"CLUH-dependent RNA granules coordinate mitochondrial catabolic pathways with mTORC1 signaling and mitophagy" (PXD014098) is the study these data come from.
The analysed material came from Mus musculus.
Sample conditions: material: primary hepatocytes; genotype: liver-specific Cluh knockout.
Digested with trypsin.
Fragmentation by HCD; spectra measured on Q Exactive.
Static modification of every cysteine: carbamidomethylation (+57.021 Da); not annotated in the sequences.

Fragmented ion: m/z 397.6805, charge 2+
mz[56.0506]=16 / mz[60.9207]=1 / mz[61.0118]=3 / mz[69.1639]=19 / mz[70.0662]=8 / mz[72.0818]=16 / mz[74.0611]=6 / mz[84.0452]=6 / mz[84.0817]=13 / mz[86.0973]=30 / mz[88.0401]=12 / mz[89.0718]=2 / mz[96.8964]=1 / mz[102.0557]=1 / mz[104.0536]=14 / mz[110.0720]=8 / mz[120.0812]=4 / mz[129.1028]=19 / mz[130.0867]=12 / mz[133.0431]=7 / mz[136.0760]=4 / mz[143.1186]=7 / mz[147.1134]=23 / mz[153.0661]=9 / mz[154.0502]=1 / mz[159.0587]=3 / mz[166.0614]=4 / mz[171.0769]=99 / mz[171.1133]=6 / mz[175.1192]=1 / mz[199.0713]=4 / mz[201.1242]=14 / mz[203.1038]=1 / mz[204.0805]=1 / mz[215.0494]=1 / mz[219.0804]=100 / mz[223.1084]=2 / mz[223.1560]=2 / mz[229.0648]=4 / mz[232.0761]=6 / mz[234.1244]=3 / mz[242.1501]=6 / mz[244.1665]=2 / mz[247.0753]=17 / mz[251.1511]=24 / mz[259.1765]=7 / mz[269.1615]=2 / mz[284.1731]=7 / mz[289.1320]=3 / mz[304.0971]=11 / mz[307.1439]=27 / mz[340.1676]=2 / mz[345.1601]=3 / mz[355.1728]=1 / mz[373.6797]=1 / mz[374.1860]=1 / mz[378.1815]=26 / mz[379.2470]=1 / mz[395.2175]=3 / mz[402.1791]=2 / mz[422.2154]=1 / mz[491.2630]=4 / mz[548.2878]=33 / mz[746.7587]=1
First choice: DMGLACK (high)
Modified residues: only the fixed ones
Error: +0.3 ppm
Protein match: Cytochrome c oxidase assembly factor 7 (Coa7, Q921H9)
Peak labels: 84.0817 -> imm K-NH3; 86.0973 -> imm L/I; 88.0401 -> a1; 104.0536 -> imm M; 129.1028 -> y1-H2O; 130.0867 -> y1-NH3; 133.0431 -> imm C(cam); 143.1186 -> GL-CO internal; 147.1134 -> y1; 171.1133 -> GL internal; 204.0805 -> AC-CO internal; 219.0804 -> a2; 229.0648 -> b2-H2O; 232.0761 -> AC internal; 242.1501 -> GLA internal; 247.0753 -> b2; 289.1320 -> y2-H2O; 304.0971 -> b3; 307.1439 -> y2; 340.1676 -> y6++; 345.1601 -> LAC internal; 378.1815 -> y3; 402.1791 -> GLAC internal; 491.2630 -> y4; 548.2878 -> y5